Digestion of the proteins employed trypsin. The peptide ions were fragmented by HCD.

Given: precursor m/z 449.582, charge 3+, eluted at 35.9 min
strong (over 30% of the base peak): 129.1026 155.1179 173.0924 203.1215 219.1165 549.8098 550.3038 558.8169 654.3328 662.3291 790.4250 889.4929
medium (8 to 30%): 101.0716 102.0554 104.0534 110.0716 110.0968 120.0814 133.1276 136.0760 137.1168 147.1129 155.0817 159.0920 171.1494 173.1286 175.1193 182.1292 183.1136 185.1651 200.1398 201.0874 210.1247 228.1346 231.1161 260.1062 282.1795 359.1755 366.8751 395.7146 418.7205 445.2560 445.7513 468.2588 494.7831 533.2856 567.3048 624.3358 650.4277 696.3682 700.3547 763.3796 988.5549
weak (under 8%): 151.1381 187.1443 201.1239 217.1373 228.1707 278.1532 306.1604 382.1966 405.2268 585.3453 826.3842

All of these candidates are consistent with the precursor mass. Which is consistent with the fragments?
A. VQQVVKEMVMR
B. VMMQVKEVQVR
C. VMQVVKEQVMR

C, that is, VMQVVKEQVMR.

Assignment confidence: 0.99
Interpreted peaks: y(1)+ 175.1193 | y(2)+ 306.1604 | y(3)+ 405.2268 | y(3)++ 203.1215 | y(4)+ 533.2856 | y(5)+ 662.3291 | y(6)+ 790.4250 | y(6)++ 395.7146 | y(7)+ 889.4929 | y(7)++ 445.2560 | y(8)+ 988.5549 | y(8)++ 494.7831 | y(9)++ 558.8169 | y(10)++ 624.3358 | b(2)+ 231.1161 | b(3)+ 359.1755 | y(9)-H2O++ 549.8098 | y(9)-NH3++ 550.3038 | int QV-CO 200.1398 | int QV 228.1346 | int VK 228.1707 | int MQ 260.1062 | Q immonium 101.0716 | E immonium 102.0554 | M immonium 104.0534